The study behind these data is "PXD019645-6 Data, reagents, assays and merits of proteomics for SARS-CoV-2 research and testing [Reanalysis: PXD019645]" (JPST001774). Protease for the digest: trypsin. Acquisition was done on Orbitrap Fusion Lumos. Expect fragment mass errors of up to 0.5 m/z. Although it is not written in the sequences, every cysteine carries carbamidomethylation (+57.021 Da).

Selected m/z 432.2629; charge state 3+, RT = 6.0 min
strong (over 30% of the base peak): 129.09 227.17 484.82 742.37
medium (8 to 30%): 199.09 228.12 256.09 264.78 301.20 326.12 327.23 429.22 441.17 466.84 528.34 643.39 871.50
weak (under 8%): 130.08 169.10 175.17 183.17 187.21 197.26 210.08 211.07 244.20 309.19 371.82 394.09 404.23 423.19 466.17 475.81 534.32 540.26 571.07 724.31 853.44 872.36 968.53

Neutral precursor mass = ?
Result 1293.767 Da; calc: (m/z − 1.00728) × 3.

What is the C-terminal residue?
K, lysine.

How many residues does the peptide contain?
Number of residues: 12.

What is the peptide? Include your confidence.
VKVPEVDVKGPK 99%

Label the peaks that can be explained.
y1-H2O 129.09
b2-H2O 210.08
b2-NH3 211.07
y2-NH3 227.17
y2 244.20
y5++ 264.78
y3 301.20
b3-H2O 309.19
b3 327.23
y7++ 371.82
y4 429.22
y9-H2O++ 475.81
y9++ 484.82
y5 528.34
y10++ 534.32
y6 643.39
y7 742.37
y8-H2O 853.44
y8 871.50
y8 iso1 872.36
y9 968.53

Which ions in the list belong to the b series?
b3.

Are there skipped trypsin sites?
2 (after K2 and K9).

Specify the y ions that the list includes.
y2, y3, y4, y5, y6, y7, y8, y9 and y10.